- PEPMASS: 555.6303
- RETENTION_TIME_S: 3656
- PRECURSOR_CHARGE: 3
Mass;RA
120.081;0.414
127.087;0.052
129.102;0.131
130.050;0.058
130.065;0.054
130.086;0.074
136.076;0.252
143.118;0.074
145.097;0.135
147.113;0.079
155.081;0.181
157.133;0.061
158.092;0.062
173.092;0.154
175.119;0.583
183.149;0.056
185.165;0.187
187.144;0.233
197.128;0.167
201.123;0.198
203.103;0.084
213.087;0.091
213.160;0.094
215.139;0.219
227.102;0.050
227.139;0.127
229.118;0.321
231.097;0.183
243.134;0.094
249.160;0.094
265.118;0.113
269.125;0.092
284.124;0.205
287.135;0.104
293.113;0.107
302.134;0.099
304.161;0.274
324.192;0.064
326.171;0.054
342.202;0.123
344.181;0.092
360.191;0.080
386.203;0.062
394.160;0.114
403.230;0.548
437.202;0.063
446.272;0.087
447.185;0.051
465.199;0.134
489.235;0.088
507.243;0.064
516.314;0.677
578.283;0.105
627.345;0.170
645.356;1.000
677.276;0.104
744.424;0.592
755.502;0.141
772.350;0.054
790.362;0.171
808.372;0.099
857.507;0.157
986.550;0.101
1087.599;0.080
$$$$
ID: ATEYITEIVELVER, high
Monoisotopic mass: 1663.8669 Da
Mass error: +1.3 ppm
Explained intensity: 81%
Bond coverage: 12 of 13
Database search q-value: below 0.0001
Protein match: Cysteine--tRNA ligase (cysS, B6EH43)
Residues: 114-127
Residues whose order the peaks leave open: A1-T2
Assigned peaks:
y5	645.356
y4	516.314
y6	744.424
y1	175.119
y3	403.230
internal VE	229.118
y2	304.161
imm Y	136.076
internal IT-28	187.144
internal IT	215.139
b3-18	284.124
internal VE-28	201.123
internal IV-28	185.165
internal TE	231.097
b2-18	155.081
b7-18	790.362
y5-18	627.345
internal IT-18	197.128
y7	857.507
b2	173.092
a2	145.097
b4	465.199
internal EIV	342.202
internal TEY	394.160
internal EY-28	265.118
internal EY	293.113
b5	578.283
y2-17	287.135
y8	986.550
b3	302.134
b7	808.372
internal IV	213.160
internal EI	243.134
internal ITE	344.181
internal TE-18	213.087
internal TE-28	203.103
y9	1087.599
internal TEYI	507.243
internal EIV-18	324.192
a4	437.202
y3-17	386.203
y1-17	158.092
internal ITE-18	326.171
b4-18	447.185

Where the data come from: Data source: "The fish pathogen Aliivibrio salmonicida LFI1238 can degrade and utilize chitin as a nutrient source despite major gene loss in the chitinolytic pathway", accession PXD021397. This one is from Aliivibrio salmonicida LFI1238. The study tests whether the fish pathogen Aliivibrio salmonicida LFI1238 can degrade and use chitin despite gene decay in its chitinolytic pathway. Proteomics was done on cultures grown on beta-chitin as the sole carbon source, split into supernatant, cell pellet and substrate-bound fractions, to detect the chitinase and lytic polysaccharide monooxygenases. Conditions of this sample: strain: LFI1238; medium: minimal medium with 1% beta-chitin as sole carbon source; time: mid-exponential phase. The proteins underwent trypsin digestion. Tandem mass spectra were obtained on Q Exactive by means of HCD fragmentation.